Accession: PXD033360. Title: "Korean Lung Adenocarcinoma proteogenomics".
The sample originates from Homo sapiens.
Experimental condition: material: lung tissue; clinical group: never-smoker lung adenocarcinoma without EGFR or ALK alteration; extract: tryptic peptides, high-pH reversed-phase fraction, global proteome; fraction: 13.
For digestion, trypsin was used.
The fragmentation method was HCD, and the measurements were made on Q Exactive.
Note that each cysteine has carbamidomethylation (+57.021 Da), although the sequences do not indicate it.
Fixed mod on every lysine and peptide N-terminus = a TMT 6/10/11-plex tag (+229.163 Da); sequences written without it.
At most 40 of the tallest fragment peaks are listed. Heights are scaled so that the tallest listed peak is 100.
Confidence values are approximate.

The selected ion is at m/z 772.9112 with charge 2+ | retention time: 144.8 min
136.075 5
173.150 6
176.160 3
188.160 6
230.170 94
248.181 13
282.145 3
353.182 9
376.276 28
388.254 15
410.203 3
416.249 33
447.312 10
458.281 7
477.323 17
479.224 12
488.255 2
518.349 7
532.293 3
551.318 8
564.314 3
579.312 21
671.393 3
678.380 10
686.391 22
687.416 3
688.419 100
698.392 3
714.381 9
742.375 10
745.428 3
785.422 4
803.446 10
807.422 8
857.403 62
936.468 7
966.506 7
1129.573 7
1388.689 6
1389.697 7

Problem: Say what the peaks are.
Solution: 376.276: y1 +K, 477.323: y2 +T, 688.419: y4 +PN, 803.446: y5 +D, 966.506: y6 +Y, 1129.573: y7 +Y, 416.249: b1 +W, 579.312: b2 +Y, 742.375: b3 +Y, 857.403: b4 +D, 671.393: y4-NH3, 388.254: a1, 551.318: a2, 714.381: a3, 136.075: imm(Y), 230.170: tag ion

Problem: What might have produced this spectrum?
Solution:
* WYYDPNTK: 99%